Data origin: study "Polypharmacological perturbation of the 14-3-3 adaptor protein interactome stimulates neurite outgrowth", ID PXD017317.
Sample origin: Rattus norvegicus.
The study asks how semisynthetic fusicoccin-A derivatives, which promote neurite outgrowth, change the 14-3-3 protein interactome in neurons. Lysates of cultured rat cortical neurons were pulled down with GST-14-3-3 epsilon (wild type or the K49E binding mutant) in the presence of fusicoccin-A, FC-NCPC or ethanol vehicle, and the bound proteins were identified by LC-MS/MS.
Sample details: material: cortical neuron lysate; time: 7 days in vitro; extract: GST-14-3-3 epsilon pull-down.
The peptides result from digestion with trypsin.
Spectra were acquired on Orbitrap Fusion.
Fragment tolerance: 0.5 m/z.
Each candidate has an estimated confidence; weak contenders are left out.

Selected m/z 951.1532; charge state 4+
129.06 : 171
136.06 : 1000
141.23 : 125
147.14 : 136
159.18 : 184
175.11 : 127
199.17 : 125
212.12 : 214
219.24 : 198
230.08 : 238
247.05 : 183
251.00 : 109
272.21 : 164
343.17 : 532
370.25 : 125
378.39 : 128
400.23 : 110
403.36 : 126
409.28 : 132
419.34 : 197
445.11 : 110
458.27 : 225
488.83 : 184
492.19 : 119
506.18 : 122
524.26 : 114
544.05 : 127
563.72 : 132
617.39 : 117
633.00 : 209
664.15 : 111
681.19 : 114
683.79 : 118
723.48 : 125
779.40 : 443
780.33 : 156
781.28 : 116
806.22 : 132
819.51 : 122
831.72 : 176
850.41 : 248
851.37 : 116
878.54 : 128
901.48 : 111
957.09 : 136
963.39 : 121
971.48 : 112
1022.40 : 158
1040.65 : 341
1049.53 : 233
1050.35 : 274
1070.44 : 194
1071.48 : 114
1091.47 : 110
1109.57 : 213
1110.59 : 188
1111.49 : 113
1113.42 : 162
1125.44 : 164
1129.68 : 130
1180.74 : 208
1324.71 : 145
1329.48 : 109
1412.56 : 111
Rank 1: FVAYDDDDEEENYVPAGPNSYSGSAGTTAGTYDAPR (strong)
Calculated monoisotopic mass: 3800.5874 Da
Precursor error: -1.0 ppm
Backbone bonds with an ion: 12 of 35
Order taken from the database: F1-V2, A3-E9, E10-N12, Y13-V14, P15-S22, G23-A25, G26-T28, G30-Y32
Fragment assignments:
- 136.06: Imm-Y
- 175.11: y1
- 219.24: a2
- 247.05: b2
- 272.21: y2
- 343.17: y3
- 458.27: y4
- 779.40: y7
- 780.33: y7 iso1
- 850.41: y8
- 851.37: y8 iso1
- 1040.65: y22-H2O^2
- 1049.53: y22^2
- 1070.44: b9
- 1071.48: b9 iso1
- 1109.57: y11
- 1110.59: y11 iso1
- 1180.74: y24^2
- 1324.71: y14